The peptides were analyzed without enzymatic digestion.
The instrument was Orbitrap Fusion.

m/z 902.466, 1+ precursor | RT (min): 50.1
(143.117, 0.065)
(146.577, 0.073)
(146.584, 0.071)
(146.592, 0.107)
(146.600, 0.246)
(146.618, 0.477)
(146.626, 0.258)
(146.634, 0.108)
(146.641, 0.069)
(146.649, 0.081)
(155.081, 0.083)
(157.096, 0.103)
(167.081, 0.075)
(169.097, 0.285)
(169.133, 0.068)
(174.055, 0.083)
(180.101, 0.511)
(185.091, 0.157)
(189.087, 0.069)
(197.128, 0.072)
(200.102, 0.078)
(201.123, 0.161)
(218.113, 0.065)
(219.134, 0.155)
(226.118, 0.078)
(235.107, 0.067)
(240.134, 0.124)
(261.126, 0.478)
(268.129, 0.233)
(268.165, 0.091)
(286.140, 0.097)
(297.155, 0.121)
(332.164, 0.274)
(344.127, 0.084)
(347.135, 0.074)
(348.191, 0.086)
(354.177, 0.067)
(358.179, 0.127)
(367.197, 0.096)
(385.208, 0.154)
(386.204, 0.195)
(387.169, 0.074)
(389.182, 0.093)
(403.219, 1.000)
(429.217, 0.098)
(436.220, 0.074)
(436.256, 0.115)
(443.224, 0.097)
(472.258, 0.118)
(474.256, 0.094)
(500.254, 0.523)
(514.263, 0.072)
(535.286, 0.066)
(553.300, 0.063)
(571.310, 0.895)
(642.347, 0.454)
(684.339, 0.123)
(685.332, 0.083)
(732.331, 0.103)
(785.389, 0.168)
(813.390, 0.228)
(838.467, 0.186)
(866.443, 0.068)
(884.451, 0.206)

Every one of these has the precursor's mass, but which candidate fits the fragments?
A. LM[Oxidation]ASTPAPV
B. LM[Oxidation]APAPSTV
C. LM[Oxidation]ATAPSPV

B: LM[Oxidation]APAPSTV. The number of matched b and y ions is 5 for A, 11 for B and 5 for C.

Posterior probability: 0.99
Explained peaks: int PS-CO at 157.096, int PS-H2O at 167.081, int AP at 169.097, int PS at 185.091, int ST at 189.087, b2-CH4SO at 197.128, y2-H2O at 201.123, y2 at 219.134, int APA at 240.134, b2 at 261.126, int PST-H2O at 268.129, b3-CH4SO at 268.165, int PST at 286.140, b3 at 332.164, y4-H2O at 385.208, int M[Oxidation]APA at 387.169, y4 at 403.219, b4 at 429.217, b5-CH4SO at 436.256, a5 at 472.258, y5 at 474.256, b5 at 500.254, y6-H2O at 553.300, y6 at 571.310, y7 at 642.347, b7 at 684.339, b8 at 785.389, precursor-CH4SO at 838.467, precursor-H2O at 884.451